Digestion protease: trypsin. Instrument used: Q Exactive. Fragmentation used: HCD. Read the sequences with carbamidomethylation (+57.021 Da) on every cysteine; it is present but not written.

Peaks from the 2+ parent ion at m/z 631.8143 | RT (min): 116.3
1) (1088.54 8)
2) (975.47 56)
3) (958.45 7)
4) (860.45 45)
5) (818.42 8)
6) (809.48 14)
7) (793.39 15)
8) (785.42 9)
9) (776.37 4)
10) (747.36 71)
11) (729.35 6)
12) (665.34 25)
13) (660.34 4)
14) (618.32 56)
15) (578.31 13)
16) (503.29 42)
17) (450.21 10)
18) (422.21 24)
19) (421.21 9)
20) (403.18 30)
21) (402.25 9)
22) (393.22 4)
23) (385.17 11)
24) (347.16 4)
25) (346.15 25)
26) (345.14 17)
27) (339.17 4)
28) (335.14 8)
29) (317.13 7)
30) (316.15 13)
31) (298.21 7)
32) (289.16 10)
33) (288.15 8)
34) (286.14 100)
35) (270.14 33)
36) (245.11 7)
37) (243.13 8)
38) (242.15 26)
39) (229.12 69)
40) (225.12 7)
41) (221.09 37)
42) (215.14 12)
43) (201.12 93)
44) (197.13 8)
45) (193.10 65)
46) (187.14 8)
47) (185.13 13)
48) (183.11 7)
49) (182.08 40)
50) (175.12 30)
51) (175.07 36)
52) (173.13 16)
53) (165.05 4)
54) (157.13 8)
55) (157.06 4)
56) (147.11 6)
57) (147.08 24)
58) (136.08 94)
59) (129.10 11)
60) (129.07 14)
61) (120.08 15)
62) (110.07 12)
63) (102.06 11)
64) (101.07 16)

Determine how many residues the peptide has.
Number of residues: 11.

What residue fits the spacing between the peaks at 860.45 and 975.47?
Delta = 115.02; match: aspartate (D) (residue mass 115.03).

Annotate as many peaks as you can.
175.12 y1 +R; 289.16 y2 +N; 402.25 y3 +L; 503.29 y4 +T; 618.32 y5 +D; 747.36 y6 +E; 860.45 y7 +L; 975.47 y8 +D; 175.07 b2 +SS; 403.18 b4 +LD; 729.35 y6-H2O; 422.21 y7-NH3++; 958.45 y8-NH3; 157.06 b2-H2O; 270.14 b3-H2O; 385.17 b4-H2O; 147.08 a2; 316.15 int(SLD); 102.06 E immonium

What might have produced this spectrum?
SSLDLEDTLNR 0.99

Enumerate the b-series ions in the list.
b2 and b4.

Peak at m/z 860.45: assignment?
At m/z 860.45 the ion is y7, which denotes the last 7 residues (LEDTLNR), charge 1+.

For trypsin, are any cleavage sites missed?
Zero.

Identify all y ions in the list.
y1, y2, y3, y4, y5, y6, y7 and y8.